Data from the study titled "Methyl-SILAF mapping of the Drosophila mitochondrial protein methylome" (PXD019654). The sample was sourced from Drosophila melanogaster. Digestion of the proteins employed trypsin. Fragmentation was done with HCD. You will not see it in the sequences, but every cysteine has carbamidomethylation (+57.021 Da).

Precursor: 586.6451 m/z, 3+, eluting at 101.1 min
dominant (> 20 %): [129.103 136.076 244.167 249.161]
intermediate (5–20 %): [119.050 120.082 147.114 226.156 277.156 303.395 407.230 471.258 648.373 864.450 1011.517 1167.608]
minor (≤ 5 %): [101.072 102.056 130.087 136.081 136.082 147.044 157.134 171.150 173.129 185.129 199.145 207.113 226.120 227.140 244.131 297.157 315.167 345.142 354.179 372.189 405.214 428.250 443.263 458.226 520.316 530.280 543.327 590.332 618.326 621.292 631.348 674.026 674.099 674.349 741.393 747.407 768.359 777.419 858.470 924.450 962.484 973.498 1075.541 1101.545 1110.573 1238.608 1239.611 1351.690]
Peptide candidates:
  YLADKGVFSEQLYPK | very high
Modified residues: none | Chemical formula: C83H124N18O24 | Precursor error: +5.6 ppm | Share of listed intensity explained: 80% | Protein's organism: Drosophila melanogaster | Measured neutral mass: 1756.913 Da | Residues the ladder does not order: Y1-L2, A3-K5, G6-V7
Matched peaks:
136.076 → imm. Y
249.161 → a2+
244.167 → y2+
129.103 → y1-H2O+
1011.517 → y8+
120.082 → imm. F
1167.608 → y10+
864.450 → y7+
407.230 → y3+
277.156 → b2+
147.114 → y1+
226.156 → y2-H2O+
648.373 → y5+
372.189 → int ADKG
741.393 → y13++
777.419 → y6+
747.407 → b7+
244.131 → int DK
1239.611 → b11+ isotope
1238.608 → b11+
458.226 → int SEQL
130.087 → y1-NH3+
157.134 → int LA-CO
185.129 → int LA
520.316 → y4+
345.142 → int SEQ
631.348 → y5-NH3+
1351.690 → b12+
102.056 → imm. E
101.072 → imm. Q
315.167 → int ADK
428.250 → int LADK
405.214 → int QLY
227.140 → y2-NH3+